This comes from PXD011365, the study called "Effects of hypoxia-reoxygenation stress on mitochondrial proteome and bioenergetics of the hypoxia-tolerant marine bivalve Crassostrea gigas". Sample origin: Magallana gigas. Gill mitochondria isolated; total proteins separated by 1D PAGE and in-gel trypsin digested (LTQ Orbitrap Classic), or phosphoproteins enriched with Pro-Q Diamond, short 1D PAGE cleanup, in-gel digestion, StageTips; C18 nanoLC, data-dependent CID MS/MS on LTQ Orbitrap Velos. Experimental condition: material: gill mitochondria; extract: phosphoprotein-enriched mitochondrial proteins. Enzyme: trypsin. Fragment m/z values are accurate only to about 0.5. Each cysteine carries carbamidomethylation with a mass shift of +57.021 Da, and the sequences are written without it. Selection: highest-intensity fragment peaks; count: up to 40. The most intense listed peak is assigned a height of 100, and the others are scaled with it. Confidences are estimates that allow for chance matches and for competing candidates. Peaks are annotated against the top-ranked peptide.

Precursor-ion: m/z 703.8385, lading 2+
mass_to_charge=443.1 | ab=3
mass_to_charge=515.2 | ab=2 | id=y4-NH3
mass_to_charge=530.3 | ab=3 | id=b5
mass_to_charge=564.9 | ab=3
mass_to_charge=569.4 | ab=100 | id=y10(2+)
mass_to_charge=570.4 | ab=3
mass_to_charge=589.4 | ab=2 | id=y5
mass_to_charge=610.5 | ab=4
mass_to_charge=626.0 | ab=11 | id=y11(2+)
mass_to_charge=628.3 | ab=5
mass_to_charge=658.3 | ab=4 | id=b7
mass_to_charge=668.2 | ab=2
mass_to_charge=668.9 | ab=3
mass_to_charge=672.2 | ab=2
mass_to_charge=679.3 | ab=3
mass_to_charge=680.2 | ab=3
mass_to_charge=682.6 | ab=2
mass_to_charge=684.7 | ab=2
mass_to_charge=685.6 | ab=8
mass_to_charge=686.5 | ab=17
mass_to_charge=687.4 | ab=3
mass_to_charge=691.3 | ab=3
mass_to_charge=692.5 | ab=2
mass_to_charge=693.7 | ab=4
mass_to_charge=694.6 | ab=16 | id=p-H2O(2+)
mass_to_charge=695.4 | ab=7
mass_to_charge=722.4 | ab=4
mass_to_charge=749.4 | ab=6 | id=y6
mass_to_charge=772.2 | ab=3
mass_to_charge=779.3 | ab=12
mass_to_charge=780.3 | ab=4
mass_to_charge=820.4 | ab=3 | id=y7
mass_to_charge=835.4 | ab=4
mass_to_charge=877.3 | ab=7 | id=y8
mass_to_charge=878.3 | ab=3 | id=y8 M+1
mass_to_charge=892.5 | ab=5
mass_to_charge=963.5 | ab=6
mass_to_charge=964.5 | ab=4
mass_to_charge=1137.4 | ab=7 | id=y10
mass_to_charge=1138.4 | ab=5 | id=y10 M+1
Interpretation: VGLPYGACGEEVR
Confidence: confident
Modified residues: only the fixed ones
Theoretical neutral mass: 1405.6660 Da
Precursor mass error: -2.5 ppm
Bond coverage: 6 of 12
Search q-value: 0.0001
Observed mass: 1405.662 Da
Residues the ladder does not order: V1-G2, P4-Y5, G9-R13